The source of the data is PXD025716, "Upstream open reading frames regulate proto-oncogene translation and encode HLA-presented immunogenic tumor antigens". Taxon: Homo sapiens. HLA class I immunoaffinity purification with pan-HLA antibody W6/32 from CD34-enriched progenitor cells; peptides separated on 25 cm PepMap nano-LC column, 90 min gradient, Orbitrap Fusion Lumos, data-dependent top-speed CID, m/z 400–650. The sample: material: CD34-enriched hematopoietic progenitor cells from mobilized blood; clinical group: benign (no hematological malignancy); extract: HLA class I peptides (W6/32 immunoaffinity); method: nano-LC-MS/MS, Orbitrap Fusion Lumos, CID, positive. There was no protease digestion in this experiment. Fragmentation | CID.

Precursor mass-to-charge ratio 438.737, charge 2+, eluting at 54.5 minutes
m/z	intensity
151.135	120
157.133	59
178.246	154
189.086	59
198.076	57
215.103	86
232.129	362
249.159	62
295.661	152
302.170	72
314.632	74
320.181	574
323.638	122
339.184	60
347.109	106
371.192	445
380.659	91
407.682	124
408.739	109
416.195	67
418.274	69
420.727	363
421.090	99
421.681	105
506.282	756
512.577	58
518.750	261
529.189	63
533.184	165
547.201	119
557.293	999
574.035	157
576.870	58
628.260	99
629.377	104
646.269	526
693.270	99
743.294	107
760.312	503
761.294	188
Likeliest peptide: GLAESVSTL - good; alternatively LAGESVTLS - speculative
More than one sequence is compatible with the scan.
Bond coverage: 2 of 8
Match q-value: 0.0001
Protein match: IST1 homolog (IST1, P53990)
Species: Homo sapiens
Precursor neutral mass: 875.459 Da
Stretches of unproven order: G1-E4, S5-V6, S7-L9
Fragment annotation under the best match: 557.29 b6, 506.28 y5, 320.18 y3, 371.19 b4, 302.17 y3-H2O